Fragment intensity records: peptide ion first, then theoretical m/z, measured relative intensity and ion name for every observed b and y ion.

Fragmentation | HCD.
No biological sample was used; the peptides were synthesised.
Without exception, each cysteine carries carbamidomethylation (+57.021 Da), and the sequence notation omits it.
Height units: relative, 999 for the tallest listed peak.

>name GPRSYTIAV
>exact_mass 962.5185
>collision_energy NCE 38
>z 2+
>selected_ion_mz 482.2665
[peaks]
'118.086': 647 "y1"
'155.081': 23 "b2"
'189.123': 579 "y2"
'311.183': 102 "b3"
'331.666': 34 "b6++"
'398.215': 57 "b4"
'561.278': 114 "b5"
'662.326': 999 "b6"
'775.410': 409 "b7"
'846.447': 159 "b8"

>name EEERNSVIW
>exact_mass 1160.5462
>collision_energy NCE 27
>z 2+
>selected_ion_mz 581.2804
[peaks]
'205.097': 759 "y1"
'259.092': 30 "b2"
'318.181': 290 "y2"
'373.159': 50 "b6++"
'422.693': 30 "b7++"
'544.236': 20 "b4"
'745.311': 80 "b6"
'844.380': 719 "b7"
'903.468': 170 "y7"
'957.464': 999 "b8"

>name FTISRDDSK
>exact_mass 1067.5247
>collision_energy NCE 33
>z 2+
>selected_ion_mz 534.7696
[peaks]
'147.113': 180 "y1"
'234.145': 999 "y2"
'249.123': 250 "b2"
'349.172': 80 "y3"
'410.712': 140 "y7++"
'461.235': 260 "y8++"
'464.199': 20 "y4"
'605.341': 20 "b5"
'620.300': 30 "y5"
'707.332': 330 "y6"
'720.367': 110 "b6"
'820.416': 539 "y7"
'835.394': 959 "b7"
'921.464': 230 "y8"
'922.427': 150 "b8"

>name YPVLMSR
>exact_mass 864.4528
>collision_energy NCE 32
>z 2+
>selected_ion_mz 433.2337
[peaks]
'175.119': 70 "y1"
'261.123': 130 "b2"
'262.151': 50 "y2"
'351.702': 569 "y6++"
'360.192': 30 "b3"
'393.191': 220 "y3"
'506.276': 999 "y4"
'605.344': 829 "y5"
'702.397': 450 "y6"

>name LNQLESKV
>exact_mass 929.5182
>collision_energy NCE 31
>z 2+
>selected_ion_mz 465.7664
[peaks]
'118.086': 180 "y1"
'228.134': 699 "b2"
'246.181': 519 "y2"
'288.174': 20 "y5++"
'333.213': 999 "y3"
'352.203': 40 "y6++"
'356.193': 669 "b3"
'407.227': 450 "b7++"
'462.256': 779 "y4"
'469.277': 70 "b4"
'575.340': 799 "y5"
'598.320': 20 "b5"
'703.398': 549 "y6"
'817.441': 929 "y7"